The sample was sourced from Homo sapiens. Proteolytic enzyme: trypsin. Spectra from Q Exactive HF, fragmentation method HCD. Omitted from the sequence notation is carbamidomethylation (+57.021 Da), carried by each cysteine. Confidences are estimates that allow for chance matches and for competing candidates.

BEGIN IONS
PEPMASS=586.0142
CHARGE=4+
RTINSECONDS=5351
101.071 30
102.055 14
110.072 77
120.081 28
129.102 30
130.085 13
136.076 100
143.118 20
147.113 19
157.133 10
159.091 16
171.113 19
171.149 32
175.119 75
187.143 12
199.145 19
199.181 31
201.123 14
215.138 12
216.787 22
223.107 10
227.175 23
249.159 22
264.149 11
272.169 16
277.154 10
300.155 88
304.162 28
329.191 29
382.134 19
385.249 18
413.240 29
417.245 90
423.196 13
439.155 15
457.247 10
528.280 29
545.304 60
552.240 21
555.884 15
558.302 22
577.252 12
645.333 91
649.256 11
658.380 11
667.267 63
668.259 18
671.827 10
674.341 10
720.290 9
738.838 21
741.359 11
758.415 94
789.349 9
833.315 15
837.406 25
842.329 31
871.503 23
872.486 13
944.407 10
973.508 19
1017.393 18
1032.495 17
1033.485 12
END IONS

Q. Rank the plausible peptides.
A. DEHGIDPTGSYHGDSDLQLER (near certain)

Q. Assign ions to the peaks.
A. 101.071 is imm Q, 102.055 is imm E, 110.072 is imm H, 136.076 is imm Y, 143.118 is int GI-CO, 171.113 is int GI, 175.119 is y1, 264.149 is y4-H2O²⁺, 304.162 is y2, 382.134 is b3, 417.245 is y3, 423.196 is int HGID, 439.155 is b4, 528.280 is y4-NH3, 545.304 is y4, 552.240 is b5, 649.256 is b6-H2O, 658.380 is y5, 667.267 is b6, 738.838 is y13²⁺, 833.315 is b16-H2O²⁺, 842.329 is b16²⁺, 1032.495 is y9

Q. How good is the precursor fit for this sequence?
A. The deviation from the calculated m/z of 586.0136 is +1.0 ppm.

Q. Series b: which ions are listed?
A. b3, b4, b5, b6 and b16.

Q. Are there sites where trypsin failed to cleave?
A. Missed sites: 0.